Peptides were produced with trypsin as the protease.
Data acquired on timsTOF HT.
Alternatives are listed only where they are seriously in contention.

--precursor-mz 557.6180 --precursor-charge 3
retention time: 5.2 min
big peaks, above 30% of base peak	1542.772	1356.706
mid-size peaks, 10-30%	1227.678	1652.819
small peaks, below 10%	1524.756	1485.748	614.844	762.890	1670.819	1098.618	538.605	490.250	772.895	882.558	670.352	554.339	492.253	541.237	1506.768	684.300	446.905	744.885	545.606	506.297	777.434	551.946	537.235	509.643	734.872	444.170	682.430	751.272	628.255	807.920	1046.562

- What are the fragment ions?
  y5 (554.339), y6 (682.430), y8 (882.558), y9 2+ (506.297), y10 (1098.618), y11 (1227.678), y12 (1356.706), y13 (1485.748), y14 (1542.772), y15 3+ (538.605), b5 (444.170), b15 (1524.756), y12-NH3 2+ (670.352), y13-NH3 2+ (734.872), y14-H2O 2+ (762.890), parent-NH3 3+ (551.946), parent (1670.819)

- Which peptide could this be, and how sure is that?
  GAGEEESESLKPRPGK - confident